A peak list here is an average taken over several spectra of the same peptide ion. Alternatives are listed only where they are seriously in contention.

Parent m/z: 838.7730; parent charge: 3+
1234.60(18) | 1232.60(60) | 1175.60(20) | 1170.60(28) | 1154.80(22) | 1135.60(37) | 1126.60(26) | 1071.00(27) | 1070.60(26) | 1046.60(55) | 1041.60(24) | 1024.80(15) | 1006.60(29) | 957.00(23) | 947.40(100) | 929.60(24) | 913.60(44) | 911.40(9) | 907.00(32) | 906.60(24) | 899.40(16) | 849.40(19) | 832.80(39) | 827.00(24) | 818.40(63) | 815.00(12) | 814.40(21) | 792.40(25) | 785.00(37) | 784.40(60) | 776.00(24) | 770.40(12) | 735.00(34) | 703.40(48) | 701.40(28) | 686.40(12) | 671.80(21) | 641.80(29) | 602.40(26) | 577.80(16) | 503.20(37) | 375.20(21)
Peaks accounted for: 947.40 y8; 818.40 y7; 1232.60 y11; 784.40 b14++; 1046.60 y9; 703.40 y6; 913.60 b8; 832.80 precursor-H2O+++; 503.20 y4; 735.00 b13++; 641.80 b11++; 1006.60 b18++; 1170.60 b21++; 701.40 b6; 1071.00 b19++; 602.40 y5; 792.40 y14-H2O++; 1041.60 b9; 906.60 b16++; 957.00 b17++; 1154.80 b10; 671.80 y12-H2O++ or b18+++; 375.20 y3; 814.40 b7; 1175.60 y10; 849.40 b15++; 577.80 b10++; 686.40 y6-NH3
Ranked matches:
1. KKLESDLVQIQGEVEDTVQEAR 99%
Chemical formula: C106H180N30O40; Calculated mass: 2513.2973 Da; Bonds covered: 15 of 21

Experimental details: The sample derives from Danio rerio. Fragmentation by CID. Fragment tolerance: 0.5 m/z.